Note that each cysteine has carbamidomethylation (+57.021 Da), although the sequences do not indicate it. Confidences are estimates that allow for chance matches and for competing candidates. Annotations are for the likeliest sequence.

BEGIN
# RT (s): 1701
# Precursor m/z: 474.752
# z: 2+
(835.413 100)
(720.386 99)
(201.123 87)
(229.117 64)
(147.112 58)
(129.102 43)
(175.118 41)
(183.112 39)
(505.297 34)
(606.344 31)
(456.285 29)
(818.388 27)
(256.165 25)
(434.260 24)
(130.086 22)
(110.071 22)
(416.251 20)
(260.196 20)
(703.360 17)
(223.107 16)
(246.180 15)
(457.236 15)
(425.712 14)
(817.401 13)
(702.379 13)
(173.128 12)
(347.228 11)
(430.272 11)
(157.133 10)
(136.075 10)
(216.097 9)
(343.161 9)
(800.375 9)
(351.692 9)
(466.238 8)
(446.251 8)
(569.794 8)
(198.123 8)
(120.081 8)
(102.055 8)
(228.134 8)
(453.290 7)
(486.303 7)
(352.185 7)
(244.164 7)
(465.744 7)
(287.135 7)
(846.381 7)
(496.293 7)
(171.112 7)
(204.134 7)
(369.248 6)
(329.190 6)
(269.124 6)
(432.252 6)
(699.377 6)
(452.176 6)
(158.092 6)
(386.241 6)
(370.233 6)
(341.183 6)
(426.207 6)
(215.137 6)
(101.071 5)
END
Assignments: 147.112: y1 +K; 246.180: y2 +V; 347.228: y3 +T; 434.260: y4 +S; 505.297: y5 +A; 606.344: y6 +T; 720.386: y7 +N; 835.413: y8 +D; 229.117: b2 +LD; 343.161: b3 +N; 129.102: y1-H2O; 130.086: y1-NH3; 416.251: y4-H2O; 702.379: y7-H2O; 703.360: y7-NH3; 351.692: y7-H2O²⁺; 352.185: y7-NH3²⁺; 817.401: y8-H2O; 818.388: y8-NH3; 201.123: a2; 465.744: parent-H2O²⁺; 466.238: parent-NH3²⁺; 216.097: internal-NT; 269.124: internal-NTA-H2O; 287.135: internal-NTA
Candidate sequences:
1) LDNTASTVK: 99%
Modified residues: none
Molecular formula: C39H69N11O16
Theoretical neutral mass: 947.4924 Da
Intensity explained: 63%
Protein's organism: Homo sapiens

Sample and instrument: Species of origin: Homo sapiens. Sample conditions: material: cell line; strain: 59M. Peptides were produced with trypsin as the protease. Fragmentation | HCD.